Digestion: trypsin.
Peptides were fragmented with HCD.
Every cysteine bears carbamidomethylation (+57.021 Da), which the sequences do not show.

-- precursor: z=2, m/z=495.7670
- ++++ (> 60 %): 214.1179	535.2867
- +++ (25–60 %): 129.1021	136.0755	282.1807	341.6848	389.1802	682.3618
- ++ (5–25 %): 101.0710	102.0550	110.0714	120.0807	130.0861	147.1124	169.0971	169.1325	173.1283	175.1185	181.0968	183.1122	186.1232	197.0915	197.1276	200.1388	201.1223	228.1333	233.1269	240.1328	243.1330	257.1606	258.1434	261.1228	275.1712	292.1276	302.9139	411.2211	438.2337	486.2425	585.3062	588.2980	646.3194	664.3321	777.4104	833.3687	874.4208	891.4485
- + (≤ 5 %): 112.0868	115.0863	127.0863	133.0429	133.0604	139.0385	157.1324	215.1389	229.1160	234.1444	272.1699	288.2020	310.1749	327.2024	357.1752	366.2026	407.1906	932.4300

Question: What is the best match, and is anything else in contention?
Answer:
  VNIEPYQK, probability 99%

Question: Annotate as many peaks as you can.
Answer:
imm. Q	101.07
imm. E	102.06
y1-18	129.10
y1-17	130.09
imm. Y	136.08
y1	147.11
a2	186.12
b2-17	197.09
internal NI-28	200.14
b2	214.12
internal IE-28	215.14
internal NI	228.13
internal PY-28	233.13
internal IE	243.13
y2-18	257.16
y2-17	258.14
internal PY	261.12
y2	275.17
internal YQ	292.13
b3-17	310.17
b3	327.20
internal NIE	357.18
internal PYQ	389.18
y3	438.23
y4	535.29
y5-18	646.32
y5	664.33
y6	777.41
y7-17	874.42
y7	891.45

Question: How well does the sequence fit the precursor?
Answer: Calculated m/z 495.7664 implies an error of +1.3 ppm.

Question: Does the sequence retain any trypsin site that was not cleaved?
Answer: Missed sites: 0.

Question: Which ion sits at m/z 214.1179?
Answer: m/z 214.1179 is b2: the first 2 residues (VN), charge 1+.